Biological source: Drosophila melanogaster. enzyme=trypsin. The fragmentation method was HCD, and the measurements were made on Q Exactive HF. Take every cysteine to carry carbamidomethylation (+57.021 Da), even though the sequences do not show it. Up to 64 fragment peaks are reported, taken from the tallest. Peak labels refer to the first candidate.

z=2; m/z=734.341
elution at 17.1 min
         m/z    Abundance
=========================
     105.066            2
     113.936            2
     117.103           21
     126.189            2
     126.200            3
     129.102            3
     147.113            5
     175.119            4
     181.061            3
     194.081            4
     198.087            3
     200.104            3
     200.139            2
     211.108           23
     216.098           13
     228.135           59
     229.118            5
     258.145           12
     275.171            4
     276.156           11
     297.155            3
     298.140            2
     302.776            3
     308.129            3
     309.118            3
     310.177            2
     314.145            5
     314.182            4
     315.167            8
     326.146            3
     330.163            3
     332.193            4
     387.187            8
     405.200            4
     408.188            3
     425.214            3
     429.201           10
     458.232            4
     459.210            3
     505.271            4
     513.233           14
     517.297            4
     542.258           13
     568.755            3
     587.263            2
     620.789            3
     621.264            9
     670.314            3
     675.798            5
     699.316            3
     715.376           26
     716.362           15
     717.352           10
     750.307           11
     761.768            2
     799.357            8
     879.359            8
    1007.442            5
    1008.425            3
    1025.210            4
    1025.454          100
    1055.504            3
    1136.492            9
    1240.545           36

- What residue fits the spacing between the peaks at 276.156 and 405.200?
  Taking the difference yields 129.044, in agreement with glutamate (E), residue mass 129.043.

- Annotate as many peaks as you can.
  147.113 -> y1+ +K, 276.156 -> y2+ +E, 405.200 -> y3+ +E, 542.258 -> y4+ +H, 670.314 -> y5+ +Q, 799.357 -> y6+ +E, 1025.454 -> y8+ +PE, 513.233 -> y8++, 1240.545 -> y10+ +SQ, 228.135 -> b2+ +VQ, 315.167 -> b3+ +S, 129.102 -> y1-H2O+, 258.145 -> y2-H2O+, 387.187 -> y3-H2O+, 1007.442 -> y8-H2O+, 1008.425 -> y8-NH3+, 1136.492 -> y9-NH3+, 675.798 -> y11-H2O++, 211.108 -> b2-NH3+, 297.155 -> b3-H2O+, 298.140 -> b3-NH3+, 425.214 -> b4-H2O+, 200.139 -> a2+, 198.087 -> int. QS-H2O, 216.098 -> int. QS, 621.264 -> int. PEEQH, 750.307 -> int. PEEQHE

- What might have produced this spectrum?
    VQSQPEEQHEEK, 99%

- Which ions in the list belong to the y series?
  y1, y2, y3, y4, y5, y6, y8 and y10.

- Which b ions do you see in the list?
  b2 and b3.

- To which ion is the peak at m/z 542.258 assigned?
  Ion y4+ is the peak at m/z 542.258: the last 4 residues (HEEK), charge 1+.

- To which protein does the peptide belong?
  dihydropyrimidinase (CRMP, Q8IPQ2), residues 495 to 506.